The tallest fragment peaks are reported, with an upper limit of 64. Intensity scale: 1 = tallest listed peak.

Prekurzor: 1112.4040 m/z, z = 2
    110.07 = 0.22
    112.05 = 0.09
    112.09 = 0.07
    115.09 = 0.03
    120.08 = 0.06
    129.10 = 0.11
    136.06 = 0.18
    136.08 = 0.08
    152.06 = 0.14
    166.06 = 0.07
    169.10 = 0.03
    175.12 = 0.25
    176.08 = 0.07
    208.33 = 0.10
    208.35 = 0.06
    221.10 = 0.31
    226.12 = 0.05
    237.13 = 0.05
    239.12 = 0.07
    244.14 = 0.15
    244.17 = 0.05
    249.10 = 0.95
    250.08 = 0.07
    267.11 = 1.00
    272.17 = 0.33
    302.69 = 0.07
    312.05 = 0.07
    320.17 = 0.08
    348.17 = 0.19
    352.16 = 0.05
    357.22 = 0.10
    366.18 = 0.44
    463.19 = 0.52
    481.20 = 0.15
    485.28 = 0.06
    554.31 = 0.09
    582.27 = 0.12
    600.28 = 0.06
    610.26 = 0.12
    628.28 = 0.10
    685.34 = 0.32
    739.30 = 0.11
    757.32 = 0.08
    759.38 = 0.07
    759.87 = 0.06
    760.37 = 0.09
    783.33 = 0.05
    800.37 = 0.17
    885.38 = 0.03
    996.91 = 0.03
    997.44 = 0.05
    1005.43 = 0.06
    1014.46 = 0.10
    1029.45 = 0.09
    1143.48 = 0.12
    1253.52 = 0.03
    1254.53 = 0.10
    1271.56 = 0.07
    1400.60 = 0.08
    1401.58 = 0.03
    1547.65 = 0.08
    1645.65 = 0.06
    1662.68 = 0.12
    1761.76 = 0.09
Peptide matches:
  EHVDFEQNNDDMS[Phospho]QIS[Phospho]R | secure
Calculated monoisotopic mass: 2222.7977 Da
Cleavages seen: 7 of 16
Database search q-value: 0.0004
From protein: Chromo domain-containing protein (NCU06696, Q1K742)
Location: 773-789
Species: Neurospora crassa
Order taken from the database: E1-H2, N8-S16
Peak identities:
m/z 110.07: immonium H
m/z 112.09: immonium R-NH3
m/z 120.08: immonium F
m/z 175.12: y1+
m/z 237.13: internal HV
m/z 239.12: a2+
m/z 244.14: y2-H3PO4+
m/z 249.10: b2-H2O+
m/z 267.11: b2+
m/z 348.17: b3-H2O+
m/z 357.22: y3-H3PO4+
m/z 366.18: b3+
m/z 463.19: b4-H2O+
m/z 481.20: b4+
m/z 485.28: y4-H3PO4+
m/z 600.28: a5+
m/z 610.26: b5-H2O+
m/z 628.28: b5+
m/z 739.30: b6-H2O+
m/z 757.32: b6+
m/z 783.33: y6-H3PO4+
m/z 885.38: b7+
m/z 1645.65: y13-H3PO4+

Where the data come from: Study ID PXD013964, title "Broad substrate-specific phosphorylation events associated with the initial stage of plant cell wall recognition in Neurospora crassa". Sample source (organism): Neurospora crassa. Sample conditions: strain: FGSC 2489; genotype: wild type; medium: Vogel's salts, pre-grown on 2% sucrose; treatment: glucomannodextrins; dose: 2 mM; time: 2 minute; extract: IMAC phosphopeptide enrichment. Enzyme: trypsin. Source instrument: Q Exactive.